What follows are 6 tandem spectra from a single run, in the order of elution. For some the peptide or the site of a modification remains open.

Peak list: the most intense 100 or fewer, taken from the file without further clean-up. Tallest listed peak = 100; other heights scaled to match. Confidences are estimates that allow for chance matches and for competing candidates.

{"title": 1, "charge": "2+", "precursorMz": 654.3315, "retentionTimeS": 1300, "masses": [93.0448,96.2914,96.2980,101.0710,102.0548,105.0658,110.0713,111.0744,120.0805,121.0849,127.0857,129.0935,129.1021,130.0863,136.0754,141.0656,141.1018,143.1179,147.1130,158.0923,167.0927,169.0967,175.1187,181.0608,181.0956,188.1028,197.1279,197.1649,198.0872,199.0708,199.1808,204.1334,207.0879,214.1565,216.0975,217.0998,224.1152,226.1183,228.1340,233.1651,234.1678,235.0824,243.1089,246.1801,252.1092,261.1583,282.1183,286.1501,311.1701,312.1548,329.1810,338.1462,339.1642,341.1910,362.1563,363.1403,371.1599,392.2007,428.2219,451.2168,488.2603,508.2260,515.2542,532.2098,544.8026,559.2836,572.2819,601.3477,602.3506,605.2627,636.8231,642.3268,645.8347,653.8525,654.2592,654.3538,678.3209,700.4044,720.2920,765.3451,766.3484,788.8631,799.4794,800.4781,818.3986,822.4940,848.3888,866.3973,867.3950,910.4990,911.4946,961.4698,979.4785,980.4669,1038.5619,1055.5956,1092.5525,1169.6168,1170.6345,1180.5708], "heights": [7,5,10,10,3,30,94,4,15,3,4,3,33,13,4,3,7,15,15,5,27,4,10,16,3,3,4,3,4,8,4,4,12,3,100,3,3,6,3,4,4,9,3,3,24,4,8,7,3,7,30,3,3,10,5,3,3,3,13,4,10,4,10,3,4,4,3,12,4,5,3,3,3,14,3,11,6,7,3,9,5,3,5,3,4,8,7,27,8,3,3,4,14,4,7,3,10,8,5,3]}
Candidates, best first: {"SQLITSYSH(cam)SK": "medium"}
Interpreted peaks:
147.1130: y1
428.2219: y3
515.2542: y4
678.3209: y5
765.3451: y6
866.3973: y7
979.4785: y8
1092.5525: y9
216.0975: b2
329.1810: b3
129.1021: y1-H2O
130.0863: y1-NH3
848.3888: y7-H2O
961.4698: y8-H2O
198.0872: b2-H2O
199.0708: b2-NH3
311.1701: b3-H2O
312.1548: b3-NH3
572.2819: b10-H2O++
188.1028: a2
282.1183: internal-SH(cam)
532.2098: internal-SYSH(cam)
101.0710: Q immonium
110.0713: H immonium
136.0754: Y immonium
111.0744: H immonium isotope
217.0998: b2 isotope
766.3484: y6 isotope
867.3950: y7 isotope

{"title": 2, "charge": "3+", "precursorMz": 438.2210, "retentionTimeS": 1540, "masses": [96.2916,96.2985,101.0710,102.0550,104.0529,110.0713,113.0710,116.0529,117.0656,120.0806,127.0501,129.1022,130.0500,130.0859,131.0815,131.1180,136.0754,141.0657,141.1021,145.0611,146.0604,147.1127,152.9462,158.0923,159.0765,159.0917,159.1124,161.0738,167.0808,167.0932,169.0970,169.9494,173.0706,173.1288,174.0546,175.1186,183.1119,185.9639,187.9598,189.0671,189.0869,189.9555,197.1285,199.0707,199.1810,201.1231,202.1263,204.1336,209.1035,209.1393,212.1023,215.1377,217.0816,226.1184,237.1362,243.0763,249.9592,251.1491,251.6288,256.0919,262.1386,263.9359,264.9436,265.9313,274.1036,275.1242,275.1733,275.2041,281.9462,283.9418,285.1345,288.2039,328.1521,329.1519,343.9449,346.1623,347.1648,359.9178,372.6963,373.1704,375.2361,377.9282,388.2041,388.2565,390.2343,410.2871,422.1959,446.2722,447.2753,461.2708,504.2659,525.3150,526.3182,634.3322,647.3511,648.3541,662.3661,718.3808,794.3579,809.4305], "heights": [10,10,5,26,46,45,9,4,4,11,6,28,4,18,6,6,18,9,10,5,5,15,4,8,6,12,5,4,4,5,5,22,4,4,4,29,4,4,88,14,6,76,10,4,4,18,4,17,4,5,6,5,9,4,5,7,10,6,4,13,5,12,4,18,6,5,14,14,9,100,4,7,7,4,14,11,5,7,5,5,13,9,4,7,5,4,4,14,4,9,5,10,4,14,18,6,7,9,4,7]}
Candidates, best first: no confident match

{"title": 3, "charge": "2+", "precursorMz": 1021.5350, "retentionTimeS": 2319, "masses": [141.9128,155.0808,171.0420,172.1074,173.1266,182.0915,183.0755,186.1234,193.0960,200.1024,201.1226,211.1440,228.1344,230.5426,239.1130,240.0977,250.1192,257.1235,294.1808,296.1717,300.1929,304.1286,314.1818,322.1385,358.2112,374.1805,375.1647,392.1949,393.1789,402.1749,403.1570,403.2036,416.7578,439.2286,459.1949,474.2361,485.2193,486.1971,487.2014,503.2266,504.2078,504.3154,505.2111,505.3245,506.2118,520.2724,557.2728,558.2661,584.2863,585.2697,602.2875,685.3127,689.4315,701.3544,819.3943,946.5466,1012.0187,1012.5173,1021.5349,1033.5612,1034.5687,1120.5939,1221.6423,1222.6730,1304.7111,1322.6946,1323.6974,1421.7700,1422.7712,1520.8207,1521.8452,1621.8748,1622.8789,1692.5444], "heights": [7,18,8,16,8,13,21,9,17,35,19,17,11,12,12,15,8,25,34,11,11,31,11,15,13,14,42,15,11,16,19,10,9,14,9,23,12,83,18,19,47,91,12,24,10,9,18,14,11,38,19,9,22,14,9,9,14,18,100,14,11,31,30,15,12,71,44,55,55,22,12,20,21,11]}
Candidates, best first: {"QAGYTVVTTSSEQGKPLFK with an M+1 precursor": "high"}
Mods: none
Chemical formula: C91H145N23O30
Bond coverage: 12 of 18
Protein: Uncharacterized tRNA/rRNA methyltransferase YfiF (yfiF, P0AGJ6)
Residues: 267-285
Interpreted peaks:
294.1808: y2
504.3154: y4
689.4315: y6
1033.5612: y9
1120.5939: y10
1221.6423: y11
1322.6946: y12
1421.7700: y13
1520.8207: y14
1621.8748: y15
200.1024: b2
257.1235: b3
182.0915: b2-H2O
183.0755: b2-NH3
239.1130: b3-H2O
240.0977: b3-NH3
402.1749: b4-H2O
403.1570: b4-NH3
503.2266: b5-H2O
504.2078: b5-NH3
602.2875: b6-H2O
701.3544: b7-H2O
172.1074: a2
1012.0187: precursor-H2O++
1012.5173: precursor-NH3++
173.1266: internal-TV-CO
186.1234: internal-GK
201.1226: internal-TV
211.1440: internal-PL
300.1929: internal-TVV
304.1286: internal-GYT-H2O
314.1818: internal-QGK
322.1385: internal-GYT
358.2112: internal-PLF
505.2111: b5-NH3 isotope
1034.5687: y9 isotope
1323.6974: y12 isotope
1422.7712: y13 isotope
1622.8789: y15 isotope

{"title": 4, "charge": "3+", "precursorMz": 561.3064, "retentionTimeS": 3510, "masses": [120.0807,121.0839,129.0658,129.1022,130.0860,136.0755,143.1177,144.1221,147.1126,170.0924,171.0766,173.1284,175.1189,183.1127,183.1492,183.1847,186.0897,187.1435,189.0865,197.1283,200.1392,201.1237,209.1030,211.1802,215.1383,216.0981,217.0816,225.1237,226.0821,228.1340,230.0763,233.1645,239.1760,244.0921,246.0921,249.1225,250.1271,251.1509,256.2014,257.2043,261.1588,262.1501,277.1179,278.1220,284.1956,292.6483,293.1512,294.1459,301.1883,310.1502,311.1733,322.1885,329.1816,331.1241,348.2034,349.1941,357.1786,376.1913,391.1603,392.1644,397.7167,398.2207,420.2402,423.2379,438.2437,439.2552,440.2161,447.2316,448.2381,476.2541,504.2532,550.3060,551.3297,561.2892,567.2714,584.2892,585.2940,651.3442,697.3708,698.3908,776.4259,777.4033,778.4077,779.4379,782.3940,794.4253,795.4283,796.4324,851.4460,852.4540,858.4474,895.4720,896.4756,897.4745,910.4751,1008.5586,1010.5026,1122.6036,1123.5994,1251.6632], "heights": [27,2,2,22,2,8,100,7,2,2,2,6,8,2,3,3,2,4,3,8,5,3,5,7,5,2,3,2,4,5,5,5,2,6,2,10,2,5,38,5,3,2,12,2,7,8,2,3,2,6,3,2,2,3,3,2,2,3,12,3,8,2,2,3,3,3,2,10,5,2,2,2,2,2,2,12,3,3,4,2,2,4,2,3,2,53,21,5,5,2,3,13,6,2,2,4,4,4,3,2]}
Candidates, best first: {"(cam)-ILFENLTPLHANSR": "medium"}
Interpreted peaks:
175.1189: y1
262.1501: y2
376.1913: y3
447.2316: y4
584.2892: y5
292.6483: y5++
697.3708: y6
349.1941: y6++
794.4253: y7
397.7167: y7++
895.4720: y8
1008.5586: y9
1122.6036: y10
284.1956: b2
567.2714: y5-NH3
776.4259: y7-H2O
777.4033: y7-NH3
143.1177: a1
256.2014: a2
187.1435: internal-LT-CO
197.1283: internal-LT-H2O
200.1392: internal-NL-CO
209.1030: internal-HA
215.1383: internal-LT
216.0981: internal-EN-CO
226.0821: internal-EN-H2O
228.1340: internal-NL
233.1645: internal-LF-CO
244.0921: internal-EN
249.1225: internal-FE-CO
251.1509: internal-LH
261.1588: internal-LF
277.1179: internal-FE
311.1733: internal-NLT-H2O
322.1885: internal-LHA
329.1816: internal-NLT
348.2034: internal-PLH
357.1786: internal-ENL
391.1603: internal-FEN
120.0807: F immonium
121.0839: F immonium isotope
144.1221: a1 isotope
250.1271: internal-FE-CO isotope
257.2043: a2 isotope
278.1220: internal-FE isotope
293.1512: y5++ isotope
392.1644: internal-FEN isotope
398.2207: y7++ isotope
448.2381: y4 isotope
585.2940: y5 isotope
778.4077: y7-NH3 isotope
795.4283: y7 isotope
796.4324: y7 2nd isotope
896.4756: y8 isotope
897.4745: y8 2nd isotope
1123.5994: y10 isotope

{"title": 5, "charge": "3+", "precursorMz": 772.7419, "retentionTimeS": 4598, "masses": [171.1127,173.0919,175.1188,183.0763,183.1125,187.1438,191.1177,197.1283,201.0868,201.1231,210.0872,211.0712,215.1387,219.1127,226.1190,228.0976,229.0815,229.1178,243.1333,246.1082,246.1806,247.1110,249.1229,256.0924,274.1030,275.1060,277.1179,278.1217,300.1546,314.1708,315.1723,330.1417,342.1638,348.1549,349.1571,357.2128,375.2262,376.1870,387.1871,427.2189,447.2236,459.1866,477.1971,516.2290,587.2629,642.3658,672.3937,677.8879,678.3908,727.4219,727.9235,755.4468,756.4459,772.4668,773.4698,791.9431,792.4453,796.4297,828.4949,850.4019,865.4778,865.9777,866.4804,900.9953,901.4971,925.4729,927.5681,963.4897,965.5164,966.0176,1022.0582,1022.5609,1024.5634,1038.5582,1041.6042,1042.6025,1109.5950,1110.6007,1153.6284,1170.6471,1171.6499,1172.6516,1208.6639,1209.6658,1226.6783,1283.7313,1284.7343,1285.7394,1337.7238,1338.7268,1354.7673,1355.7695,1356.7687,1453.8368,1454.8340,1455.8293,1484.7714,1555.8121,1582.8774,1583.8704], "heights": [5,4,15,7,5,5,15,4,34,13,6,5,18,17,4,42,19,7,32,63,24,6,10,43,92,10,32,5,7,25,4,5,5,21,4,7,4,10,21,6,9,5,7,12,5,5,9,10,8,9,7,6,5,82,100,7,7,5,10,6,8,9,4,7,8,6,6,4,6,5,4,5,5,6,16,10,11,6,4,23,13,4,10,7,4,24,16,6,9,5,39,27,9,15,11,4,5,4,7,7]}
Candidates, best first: {"(cam)-SELEAFEVALENVRPTVEVK": "medium"}
Interpreted peaks:
246.1806: y2
375.2262: y3
672.3937: y6
828.4949: y7
927.5681: y8
1041.6042: y9
1170.6471: y10
1283.7313: y11
642.3658: y11++
1354.7673: y12
677.8879: y12++
1453.8368: y13
727.4219: y13++
1582.8774: y14
791.9431: y14++
865.4778: y15++
900.9953: y16++
965.5164: y17++
1022.0582: y18++
274.1030: b2
387.1871: b3
516.2290: b4
587.2629: b5
357.2128: y3-H2O
1153.6284: y10-NH3
256.0924: b2-H2O
246.1082: a2
171.1127: internal-VA
173.0919: internal-EA-CO
183.0763: internal-EA-H2O
183.1125: internal-TV-H2O
191.1177: internal-AF-CO
201.0868: internal-EA
201.1231: internal-TV
215.1387: internal-EL-CO
219.1127: internal-AF
229.1178: internal-EV
243.1333: internal-EL
249.1229: internal-FE-CO
277.1179: internal-FE
300.1546: internal-EVA
314.1708: internal-LEA
330.1417: internal-EAF-H2O
348.1549: internal-EAF
376.1870: internal-FEV
427.2189: internal-PTVE
447.2236: internal-AFEV
477.1971: internal-EAFE
247.1110: a2 isotope
275.1060: b2 isotope
278.1217: internal-FE isotope
315.1723: internal-LEA isotope
349.1571: internal-EAF isotope
678.3908: y12++ isotope
727.9235: y13++ isotope
792.4453: y14++ isotope
865.9777: y15++ isotope
866.4804: y15++ 2nd isotope
901.4971: y16++ isotope
966.0176: y17++ isotope
1022.5609: y18++ isotope
1042.6025: y9 isotope
1171.6499: y10 isotope
1172.6516: y10 2nd isotope
1284.7343: y11 isotope
1285.7394: y11 2nd isotope
1355.7695: y12 isotope
1356.7687: y12 2nd isotope
1454.8340: y13 isotope
1455.8293: y13 2nd isotope
1583.8704: y14 isotope

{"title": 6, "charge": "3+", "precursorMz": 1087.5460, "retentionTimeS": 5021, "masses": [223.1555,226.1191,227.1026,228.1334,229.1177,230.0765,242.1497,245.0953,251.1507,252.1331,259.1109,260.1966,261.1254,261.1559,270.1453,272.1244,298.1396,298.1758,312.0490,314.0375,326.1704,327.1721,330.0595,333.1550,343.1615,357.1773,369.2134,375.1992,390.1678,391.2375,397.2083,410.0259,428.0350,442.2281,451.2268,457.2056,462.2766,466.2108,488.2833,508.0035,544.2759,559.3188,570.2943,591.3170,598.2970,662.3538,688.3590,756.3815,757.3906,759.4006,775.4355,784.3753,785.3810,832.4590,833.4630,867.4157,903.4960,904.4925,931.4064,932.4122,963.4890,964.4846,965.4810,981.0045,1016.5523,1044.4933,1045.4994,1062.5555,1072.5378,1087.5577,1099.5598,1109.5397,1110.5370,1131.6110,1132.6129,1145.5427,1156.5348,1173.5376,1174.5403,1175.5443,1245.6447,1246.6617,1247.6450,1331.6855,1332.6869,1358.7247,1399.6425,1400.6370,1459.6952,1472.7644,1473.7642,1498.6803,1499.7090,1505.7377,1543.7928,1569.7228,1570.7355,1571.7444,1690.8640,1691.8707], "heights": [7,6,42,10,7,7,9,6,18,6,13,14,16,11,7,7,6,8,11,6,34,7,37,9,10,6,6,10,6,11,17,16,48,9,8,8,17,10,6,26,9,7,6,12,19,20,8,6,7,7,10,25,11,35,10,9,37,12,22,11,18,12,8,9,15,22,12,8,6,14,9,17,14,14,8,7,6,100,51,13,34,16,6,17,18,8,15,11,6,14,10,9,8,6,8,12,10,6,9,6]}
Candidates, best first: {"HLAEFWM(ox)LEPEVAFANLNDIAGLAEAMLK with an M+1 precursor": "high"}
Mods: oxidation on M7
Chemical formula: C149H227N35O43S2
Bond coverage: 23 of 28
Protein: Asparagine--tRNA ligase (asnS, P58694)
Residues: 243-271
Interpreted peaks:
260.1966: y2
391.2375: y3
462.2766: y4
591.3170: y5
662.3538: y6
775.4355: y7
832.4590: y8
903.4960: y9
1131.6110: y11
1245.6447: y12
1358.7247: y13
1472.7644: y14
1543.7928: y15
1690.8640: y16
1331.6855: y24++
251.1507: b2
451.2268: b4
226.1191: b4++
598.2970: b5
784.3753: b6
931.4064: b7
466.2108: b7++
1044.4933: b8
1173.5376: b9
1399.6425: b11
1498.6803: b12
1569.7228: b13
1099.5598: y21-H2O++
867.4157: b7-CH4SO
457.2056: b7-H2O++
1109.5397: b9-CH4SO
1505.7377: b13-CH4SO
223.1555: a2
756.3815: a6
1145.5427: a9
227.1026: internal-EP
228.1334: internal-NL
229.1177: internal-EV
230.0765: internal-ND
242.1497: internal-IAG
261.1254: internal-M(ox)L
272.1244: internal-AEA
326.1704: internal-PEV
333.1550: internal-FAN
343.1615: internal-LND
357.1773: internal-DIAG
390.1678: internal-M(ox)LE
397.2083: internal-PEVA
544.2759: internal-PEVAF
327.1721: internal-PEV isotope
757.3906: a6 isotope
785.3810: b6 isotope
833.4630: y8 isotope
904.4925: y9 isotope
932.4122: b7 isotope
1045.4994: b8 isotope
1110.5370: b9-CH4SO isotope
1132.6129: y11 isotope
1174.5403: b9 isotope
1175.5443: b9 2nd isotope
1400.6370: b11 isotope
1473.7642: y14 isotope
1570.7355: b13 isotope
1571.7444: b13 2nd isotope
1691.8707: y16 isotope

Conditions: Source species: Escherichia coli. The protease here was trypsin. The peptide ions were fragmented by HCD; the mass spectrometer was Q Exactive.